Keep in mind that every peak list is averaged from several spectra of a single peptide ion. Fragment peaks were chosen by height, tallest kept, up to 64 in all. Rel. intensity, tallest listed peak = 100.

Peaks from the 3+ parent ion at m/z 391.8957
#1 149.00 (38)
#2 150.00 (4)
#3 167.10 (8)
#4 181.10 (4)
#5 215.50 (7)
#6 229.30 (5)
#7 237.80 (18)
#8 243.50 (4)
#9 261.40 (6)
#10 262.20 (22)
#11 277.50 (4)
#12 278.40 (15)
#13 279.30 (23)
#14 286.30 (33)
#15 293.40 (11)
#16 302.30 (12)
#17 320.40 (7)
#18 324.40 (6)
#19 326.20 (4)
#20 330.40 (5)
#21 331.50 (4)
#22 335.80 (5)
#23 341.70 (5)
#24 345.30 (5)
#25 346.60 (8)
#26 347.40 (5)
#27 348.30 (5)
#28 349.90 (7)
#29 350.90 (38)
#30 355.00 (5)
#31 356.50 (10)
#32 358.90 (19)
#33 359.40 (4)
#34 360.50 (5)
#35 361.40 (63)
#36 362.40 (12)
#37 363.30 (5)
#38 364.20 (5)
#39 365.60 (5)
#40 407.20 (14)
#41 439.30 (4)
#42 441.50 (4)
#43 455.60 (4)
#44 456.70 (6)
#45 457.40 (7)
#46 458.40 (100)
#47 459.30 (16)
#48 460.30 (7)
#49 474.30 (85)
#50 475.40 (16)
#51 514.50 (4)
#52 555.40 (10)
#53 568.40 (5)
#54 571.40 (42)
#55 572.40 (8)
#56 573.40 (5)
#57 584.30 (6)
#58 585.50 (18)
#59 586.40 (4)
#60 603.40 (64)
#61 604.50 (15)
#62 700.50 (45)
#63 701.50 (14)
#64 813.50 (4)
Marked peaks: 262.20 y2 +DK; 361.40 y3 +V; 474.30 y4 +L; 237.80 y4++; 603.40 y5 +E; 302.30 y5++; 358.90 y6++ +L; 345.30 b3 +KSE; 458.40 b4 +I; 571.40 b5 +L; 286.30 b5++; 700.50 b6 +E; 350.90 b6++; 813.50 b7 +L; 407.20 b7++; 293.40 y5-H2O++; 362.40 y3 M+1; 459.30 b4 M+1; 475.40 y4 M+1; 572.40 b5 M+1; 604.50 y5 M+1; 701.50 b6 M+1
Hits: {"KSEILELVDK": "confident"}
Chemical formula: C52H92N12O18; Monoisotopic mass: 1172.6653 Da; From protein: Orotidine 5'-phosphate decarboxylase (ura4, P14965)

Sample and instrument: Sample species: Schizosaccharomyces pombe. The fragments were produced by CID. Fragments were measured at unit resolution, so match them within 0.5 m/z.